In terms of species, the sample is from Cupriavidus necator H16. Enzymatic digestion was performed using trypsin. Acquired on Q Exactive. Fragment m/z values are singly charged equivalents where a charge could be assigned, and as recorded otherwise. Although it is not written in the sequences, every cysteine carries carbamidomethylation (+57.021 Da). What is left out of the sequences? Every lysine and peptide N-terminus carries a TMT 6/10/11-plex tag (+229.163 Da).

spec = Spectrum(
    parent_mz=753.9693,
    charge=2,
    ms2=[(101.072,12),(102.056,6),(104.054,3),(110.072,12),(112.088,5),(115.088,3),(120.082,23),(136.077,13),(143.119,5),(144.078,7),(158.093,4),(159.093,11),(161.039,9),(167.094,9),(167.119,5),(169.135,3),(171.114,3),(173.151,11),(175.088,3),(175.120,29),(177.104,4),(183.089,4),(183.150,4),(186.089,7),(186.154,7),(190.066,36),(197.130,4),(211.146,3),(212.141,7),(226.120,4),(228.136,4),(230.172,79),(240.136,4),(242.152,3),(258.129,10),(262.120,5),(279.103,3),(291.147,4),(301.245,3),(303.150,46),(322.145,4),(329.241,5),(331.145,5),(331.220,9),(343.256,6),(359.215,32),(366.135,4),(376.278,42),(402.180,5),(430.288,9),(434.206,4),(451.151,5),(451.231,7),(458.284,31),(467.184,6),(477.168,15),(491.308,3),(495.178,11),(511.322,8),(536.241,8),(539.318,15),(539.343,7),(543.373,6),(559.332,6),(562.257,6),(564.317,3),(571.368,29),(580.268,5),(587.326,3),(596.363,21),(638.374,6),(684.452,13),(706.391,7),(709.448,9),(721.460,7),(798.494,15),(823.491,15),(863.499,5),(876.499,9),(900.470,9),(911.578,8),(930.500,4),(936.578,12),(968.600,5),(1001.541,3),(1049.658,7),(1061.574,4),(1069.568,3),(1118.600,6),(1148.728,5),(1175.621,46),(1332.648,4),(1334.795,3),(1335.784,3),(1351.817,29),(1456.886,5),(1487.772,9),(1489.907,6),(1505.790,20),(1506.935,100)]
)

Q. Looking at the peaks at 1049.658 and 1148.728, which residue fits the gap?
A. Gap 99.070: valine (V), residue mass 99.068.

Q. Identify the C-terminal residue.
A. K (lysine).

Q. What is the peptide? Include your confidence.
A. EVLLNLGYK 0.99

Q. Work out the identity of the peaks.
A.
* 1506.935 = prec
* 230.172 = intact tag
* 376.278 = y1
* 359.215 = b1
* 458.284 = b2
* 571.368 = b3
* 596.363 = y3
* 823.491 = y5
* 798.494 = b5
* 136.077 = imm. Y
* 684.452 = b4
* 936.578 = y6
* 709.448 = y4
* 331.220 = a1
* 430.288 = a2
* 911.578 = b6
* 539.343 = y2
* 1049.658 = y7
* 102.056 = imm. E
* 543.373 = a3
* 1148.728 = y8
* 968.600 = b7

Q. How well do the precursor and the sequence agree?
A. The m/z calculates to 753.9684, so the error is +1.2 ppm.